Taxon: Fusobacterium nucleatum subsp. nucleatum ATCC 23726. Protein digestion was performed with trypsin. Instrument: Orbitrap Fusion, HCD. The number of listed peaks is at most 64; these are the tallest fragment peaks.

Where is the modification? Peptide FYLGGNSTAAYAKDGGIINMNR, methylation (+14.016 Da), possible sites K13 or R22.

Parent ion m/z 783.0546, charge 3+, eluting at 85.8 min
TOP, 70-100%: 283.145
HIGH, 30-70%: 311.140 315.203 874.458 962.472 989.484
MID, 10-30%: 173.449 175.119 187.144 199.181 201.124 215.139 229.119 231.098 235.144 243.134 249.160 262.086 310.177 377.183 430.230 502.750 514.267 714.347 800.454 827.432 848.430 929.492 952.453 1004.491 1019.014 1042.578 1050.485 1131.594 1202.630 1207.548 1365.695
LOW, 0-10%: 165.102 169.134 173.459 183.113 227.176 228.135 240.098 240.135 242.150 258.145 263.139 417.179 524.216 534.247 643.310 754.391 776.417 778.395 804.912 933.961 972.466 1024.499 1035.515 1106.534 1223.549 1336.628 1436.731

Evidence: y1 at 175.119, y8 at 874.458 and y9 at 989.484. Fits K13. Does not fit R22. Position of the modification: K13. Written out: FYLGGNSTAAYAK(me)DGGIINMNR.

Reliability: 90%
Fragment assignments:
mz,ion
175.12,y1
199.18,int. II-28
227.18,int. II
228.14,int. IN
258.15,int. K(me)D
283.15,a2
311.14,b2
377.18,int. AAYA
534.25,y4
754.39,y14^2+
804.91,y15^2+
848.43,y16^2+
874.46,y8
933.96,y18^2+
962.47,y19^2+
972.47,y9-17
989.48,y9
1019.01,y20^2+
1131.59,y10
1202.63,y11
1365.70,y12
1436.73,y13